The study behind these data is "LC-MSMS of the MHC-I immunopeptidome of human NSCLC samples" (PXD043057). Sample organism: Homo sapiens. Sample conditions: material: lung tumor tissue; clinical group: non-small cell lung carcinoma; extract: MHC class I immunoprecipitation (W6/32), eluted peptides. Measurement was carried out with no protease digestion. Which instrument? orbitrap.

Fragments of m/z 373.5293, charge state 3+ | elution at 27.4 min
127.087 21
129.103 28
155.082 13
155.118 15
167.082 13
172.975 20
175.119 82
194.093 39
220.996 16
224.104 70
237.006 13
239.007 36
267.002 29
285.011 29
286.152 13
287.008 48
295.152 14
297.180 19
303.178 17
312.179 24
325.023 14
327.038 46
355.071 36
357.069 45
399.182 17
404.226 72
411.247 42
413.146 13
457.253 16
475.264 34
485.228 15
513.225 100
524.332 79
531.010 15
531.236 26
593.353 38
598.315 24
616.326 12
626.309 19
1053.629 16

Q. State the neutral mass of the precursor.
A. (m/z − 1.00728) × 3 = 1117.566 Da.

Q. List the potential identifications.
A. EMRNLATQR - near certain

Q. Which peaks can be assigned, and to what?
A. y1 (175.119), y2-NH3 (286.152), y2 (303.178), b3-H2O (399.182), y3 (404.226), y4-H2O (457.253), y4 (475.264), b4-H2O (513.225), b4 (531.236), b5-H2O (626.309)

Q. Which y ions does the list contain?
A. y1, y2, y3 and y4.

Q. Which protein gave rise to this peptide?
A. WASH complex subunit 4 (WASHC4, Q2M389), residues 753 to 761.

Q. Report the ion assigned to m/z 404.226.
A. m/z 404.226 is y3: the last 3 residues (TQR), charge 1+.